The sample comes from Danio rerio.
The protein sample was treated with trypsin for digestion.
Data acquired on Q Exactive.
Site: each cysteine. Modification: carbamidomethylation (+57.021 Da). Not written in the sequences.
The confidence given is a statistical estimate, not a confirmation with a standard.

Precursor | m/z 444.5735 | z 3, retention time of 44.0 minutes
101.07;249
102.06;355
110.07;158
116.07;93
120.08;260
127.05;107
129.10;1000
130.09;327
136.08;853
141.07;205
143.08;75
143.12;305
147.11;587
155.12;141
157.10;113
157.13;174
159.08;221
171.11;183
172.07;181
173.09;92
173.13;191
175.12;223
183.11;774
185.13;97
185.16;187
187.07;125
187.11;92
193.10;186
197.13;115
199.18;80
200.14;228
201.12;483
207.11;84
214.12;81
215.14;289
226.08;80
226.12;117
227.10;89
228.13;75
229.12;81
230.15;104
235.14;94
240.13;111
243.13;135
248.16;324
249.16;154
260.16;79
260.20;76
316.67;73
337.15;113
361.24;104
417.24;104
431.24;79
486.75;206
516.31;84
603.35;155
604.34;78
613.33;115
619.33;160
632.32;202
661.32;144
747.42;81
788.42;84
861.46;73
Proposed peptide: EVIENKEEITK - 99%
PTMs: none
Error: +0.5 ppm
Bond coverage: 7 of 10
Protein match: Proteasome subunit beta (psmb4, A8E7N8)
Observed mass: 1330.699 Da
Peak assignments: 102.06 a1 | 116.07 y2-NH3^2+ | 129.10 y1-H2O | 130.09 y1-NH3 | 147.11 y1 | 201.12 a2 | 229.12 b2 | 230.15 y2-H2O | 248.16 y2 | 361.24 y3 | 431.24 y7^2+ | 486.75 y8-H2O^2+ | 619.33 y5 | 747.42 y6 | 861.46 y7